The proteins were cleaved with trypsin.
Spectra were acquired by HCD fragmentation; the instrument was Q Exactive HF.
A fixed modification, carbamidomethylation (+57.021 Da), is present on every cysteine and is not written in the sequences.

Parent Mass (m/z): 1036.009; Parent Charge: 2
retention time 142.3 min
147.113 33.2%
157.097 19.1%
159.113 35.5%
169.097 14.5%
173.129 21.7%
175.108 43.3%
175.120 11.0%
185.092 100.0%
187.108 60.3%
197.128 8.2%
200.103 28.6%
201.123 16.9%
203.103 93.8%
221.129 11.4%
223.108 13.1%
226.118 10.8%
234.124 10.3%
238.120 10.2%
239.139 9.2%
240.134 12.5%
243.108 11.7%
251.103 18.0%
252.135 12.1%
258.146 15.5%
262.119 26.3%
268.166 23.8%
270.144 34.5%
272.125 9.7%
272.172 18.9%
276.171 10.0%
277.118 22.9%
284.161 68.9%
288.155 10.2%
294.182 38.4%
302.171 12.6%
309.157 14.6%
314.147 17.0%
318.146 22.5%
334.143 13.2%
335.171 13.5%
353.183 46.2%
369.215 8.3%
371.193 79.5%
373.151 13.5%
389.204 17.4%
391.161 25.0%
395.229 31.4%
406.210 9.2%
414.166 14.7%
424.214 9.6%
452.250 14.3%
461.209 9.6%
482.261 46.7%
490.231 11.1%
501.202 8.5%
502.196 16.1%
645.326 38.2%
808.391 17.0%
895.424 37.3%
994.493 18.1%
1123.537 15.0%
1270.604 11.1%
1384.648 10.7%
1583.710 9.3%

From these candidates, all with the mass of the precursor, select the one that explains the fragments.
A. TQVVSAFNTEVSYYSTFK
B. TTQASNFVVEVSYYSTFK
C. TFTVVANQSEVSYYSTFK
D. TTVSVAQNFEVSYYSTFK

Result: D, TTVSVAQNFEVSYYSTFK.

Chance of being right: 99%
Peak assignments:
185.092: b2-H2O
203.103: b2
371.193: b4-H2O
284.161: b3-H2O
187.108: int. VS
482.261: y4
175.108: a2
294.182: y2
645.326: y5
895.424: y7
159.113: int. VS-CO
270.144: int. TVS-H2O
147.113: y1
395.229: y3
200.103: int. AQ
262.119: int. NF
391.161: int. NFE
277.118: int. FE
173.129: int. TV-CO
994.493: y8
251.103: int. SY
389.204: b4
808.391: y6
314.147: int. AQN
201.123: int. TV
258.146: int. SVA
1123.537: y9
414.166: int. SYY
169.097: int. VS-H2O
373.151: int. NFE-H2O
223.108: int. SY-CO
302.171: b3
240.134: int. SVA-H2O
243.108: int. QN
1270.604: y10
490.231: int. NFEV
1384.648: y11
234.124: int. NF-CO
288.155: int. TVS
276.171: y2-H2O
501.202: int. SYYS